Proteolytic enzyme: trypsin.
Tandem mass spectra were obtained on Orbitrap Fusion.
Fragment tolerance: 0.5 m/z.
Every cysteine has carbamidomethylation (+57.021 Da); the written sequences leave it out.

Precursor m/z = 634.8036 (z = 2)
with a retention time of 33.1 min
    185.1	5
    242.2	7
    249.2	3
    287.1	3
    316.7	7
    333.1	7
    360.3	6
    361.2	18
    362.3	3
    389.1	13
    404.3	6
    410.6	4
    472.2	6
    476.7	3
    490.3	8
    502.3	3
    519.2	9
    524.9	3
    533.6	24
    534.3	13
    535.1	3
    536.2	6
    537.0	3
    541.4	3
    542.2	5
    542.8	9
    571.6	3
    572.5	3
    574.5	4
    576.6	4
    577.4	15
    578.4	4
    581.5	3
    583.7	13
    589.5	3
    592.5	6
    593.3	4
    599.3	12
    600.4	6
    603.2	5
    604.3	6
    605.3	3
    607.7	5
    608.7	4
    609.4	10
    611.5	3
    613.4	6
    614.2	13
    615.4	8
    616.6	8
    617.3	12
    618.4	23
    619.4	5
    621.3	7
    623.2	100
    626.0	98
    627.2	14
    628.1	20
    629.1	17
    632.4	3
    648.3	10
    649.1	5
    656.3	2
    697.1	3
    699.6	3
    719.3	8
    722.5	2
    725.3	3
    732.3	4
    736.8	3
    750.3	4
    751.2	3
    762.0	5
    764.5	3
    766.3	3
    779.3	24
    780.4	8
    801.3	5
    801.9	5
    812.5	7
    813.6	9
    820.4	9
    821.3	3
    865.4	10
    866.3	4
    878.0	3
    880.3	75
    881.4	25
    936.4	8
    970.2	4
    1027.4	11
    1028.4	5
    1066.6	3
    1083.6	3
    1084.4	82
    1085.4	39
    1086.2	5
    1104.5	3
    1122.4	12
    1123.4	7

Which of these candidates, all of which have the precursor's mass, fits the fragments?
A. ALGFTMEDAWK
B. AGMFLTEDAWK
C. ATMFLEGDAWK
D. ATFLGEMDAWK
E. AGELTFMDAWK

Option A. Tally of matched b and y ions: 19 for A, 10 for B, 9 for C, 11 for D and 10 for E.

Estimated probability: 99%
Identified fragments: y2 333.1; y3 404.3; y4 519.2; y5 648.3; y6 779.3; y7 880.3; y8 1027.4; y9 1084.4; y9++ 542.8; y10++ 599.3; b2 185.1; b3 242.2; b4 389.1; b5 490.3; b6 621.3; b7 750.3; b8 865.4; b9 936.4; b10 1122.4; b5-H2O 472.2; b6-H2O 603.2; b7-H2O 732.3; b10-H2O 1104.5; a4 361.2; parent-H2O++ 626.0; y5 isotope 649.1; b7 isotope 751.2; y6 isotope 780.4; b8 isotope 866.3; y7 isotope 881.4; y8 isotope 1028.4; y9 isotope 1085.4; b10 isotope 1123.4